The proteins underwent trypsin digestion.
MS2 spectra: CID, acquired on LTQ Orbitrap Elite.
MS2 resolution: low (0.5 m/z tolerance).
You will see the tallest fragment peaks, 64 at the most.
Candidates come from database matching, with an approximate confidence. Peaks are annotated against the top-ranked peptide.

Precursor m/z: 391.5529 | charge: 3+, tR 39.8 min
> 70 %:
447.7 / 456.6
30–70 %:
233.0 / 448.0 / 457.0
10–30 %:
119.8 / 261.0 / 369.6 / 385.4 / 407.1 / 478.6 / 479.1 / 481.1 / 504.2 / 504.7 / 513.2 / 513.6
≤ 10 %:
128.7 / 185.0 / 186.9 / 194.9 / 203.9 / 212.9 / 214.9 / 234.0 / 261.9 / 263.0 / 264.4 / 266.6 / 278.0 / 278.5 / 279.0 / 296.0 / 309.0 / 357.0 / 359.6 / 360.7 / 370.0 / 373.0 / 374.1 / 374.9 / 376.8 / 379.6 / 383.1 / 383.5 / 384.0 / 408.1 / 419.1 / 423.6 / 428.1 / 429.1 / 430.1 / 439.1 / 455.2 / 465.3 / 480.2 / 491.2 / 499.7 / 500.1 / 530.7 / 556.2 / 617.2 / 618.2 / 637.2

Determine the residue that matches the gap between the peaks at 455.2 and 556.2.
That is a gap of 101.0, so it matches threonine (T) (residue mass 101.0).

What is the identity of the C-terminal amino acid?
Lysine, K.

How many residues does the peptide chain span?
Residue count: 10.

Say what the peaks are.
y3 407.1, y5 617.2, y8^2 456.6, y9^2 513.2, b2 261.0, b4 455.2, b5 556.2, b7^2 383.5, y8-18^2 447.7, y9-18^2 504.2, a2 233.0, prec-18^3 385.4, immonium F 119.8, y3 M+1 408.1, y5 M+1 618.2

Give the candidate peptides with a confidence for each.
FLGHTPIPYK
Certainty: 99%
Other candidates: nothing close

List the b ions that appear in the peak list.
b2, b4, b5 and b7.

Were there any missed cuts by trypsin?
Zero.

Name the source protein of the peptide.
DNA polymerase I (polA, Q9S1G2, Rhizobium leguminosarum), residues 547 to 556 (shared; other genes: 1).